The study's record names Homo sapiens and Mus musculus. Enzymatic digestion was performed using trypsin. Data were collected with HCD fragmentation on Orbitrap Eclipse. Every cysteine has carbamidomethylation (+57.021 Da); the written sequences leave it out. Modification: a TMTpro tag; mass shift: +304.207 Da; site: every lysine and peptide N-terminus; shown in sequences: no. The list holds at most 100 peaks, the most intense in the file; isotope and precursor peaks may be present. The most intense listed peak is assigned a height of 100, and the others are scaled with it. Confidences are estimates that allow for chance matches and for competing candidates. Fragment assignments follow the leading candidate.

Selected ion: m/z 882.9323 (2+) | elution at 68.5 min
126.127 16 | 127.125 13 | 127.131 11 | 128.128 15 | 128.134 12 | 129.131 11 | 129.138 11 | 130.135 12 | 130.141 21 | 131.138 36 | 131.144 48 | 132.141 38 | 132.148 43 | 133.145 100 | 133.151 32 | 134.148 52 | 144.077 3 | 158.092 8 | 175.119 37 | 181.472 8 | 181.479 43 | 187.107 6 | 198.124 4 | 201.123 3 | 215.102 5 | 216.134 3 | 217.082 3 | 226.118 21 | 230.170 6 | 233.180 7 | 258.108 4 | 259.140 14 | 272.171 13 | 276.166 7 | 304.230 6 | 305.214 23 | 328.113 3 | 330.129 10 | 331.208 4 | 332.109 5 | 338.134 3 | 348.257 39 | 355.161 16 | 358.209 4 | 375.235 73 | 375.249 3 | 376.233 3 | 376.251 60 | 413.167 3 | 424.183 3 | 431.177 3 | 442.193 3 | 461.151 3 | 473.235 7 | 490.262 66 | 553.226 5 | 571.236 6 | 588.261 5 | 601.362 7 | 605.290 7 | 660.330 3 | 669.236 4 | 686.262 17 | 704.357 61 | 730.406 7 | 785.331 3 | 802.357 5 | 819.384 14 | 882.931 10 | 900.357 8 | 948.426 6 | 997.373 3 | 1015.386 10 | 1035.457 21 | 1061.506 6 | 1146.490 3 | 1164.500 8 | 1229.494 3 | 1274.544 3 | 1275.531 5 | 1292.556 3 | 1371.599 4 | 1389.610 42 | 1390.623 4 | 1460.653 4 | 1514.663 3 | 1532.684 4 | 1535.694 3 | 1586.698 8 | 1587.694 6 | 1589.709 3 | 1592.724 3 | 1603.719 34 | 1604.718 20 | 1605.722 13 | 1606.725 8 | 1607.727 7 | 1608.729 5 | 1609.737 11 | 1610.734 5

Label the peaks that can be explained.
reporter 126.13; reporter 127.13; reporter 127.13; reporter 128.13; reporter 128.13; reporter 129.13; reporter 129.14; reporter 130.14; reporter 130.14; reporter 131.14; reporter 131.14; reporter 132.14; reporter 132.15; reporter 133.15; reporter 133.15; reporter 134.15; y1-NH3 158.09; y1 175.12; int DV-CO 187.11; int PQ-CO 198.12; int VT 201.12; int DV 215.10; int ES 217.08; int PQ 226.12; int QE 258.11; y2-NH3 259.14; y2 276.17; whole tag 305.21; int DVD 330.13; int SED 332.11; a1 348.26; int PQE 355.16; y3-NH3 358.21; y3 375.24; b1 376.25; int SEDV 431.18; int PQES 442.19; int ESED 461.15; y4-NH3 473.24; y4 490.26; int PQESE 571.24; y5-NH3 588.26; b3 601.36; y5 605.29; int PQESED 686.26; y6 704.36; b4 730.41; y7-NH3 802.36; y7 819.38; parent++ 882.93; y8 948.43; y9 1035.46; b7 1061.51; y10-H2O 1146.49; y10 1164.50; y11-H2O 1274.54; y11-NH3 1275.53; y11 1292.56; y12-H2O 1371.60; y12 1389.61; y12 iso1 1390.62

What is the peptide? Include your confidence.
APQESEDVDDVTR, probability 99%

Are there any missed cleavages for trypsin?
No.

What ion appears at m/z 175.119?
m/z 175.119, ion y1, the last residue (R), charge 1+.

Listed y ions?
y1, y2, y3, y4, y5, y6, y7, y8, y9, y10, y11 and y12.

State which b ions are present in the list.
b1, b3, b4 and b7.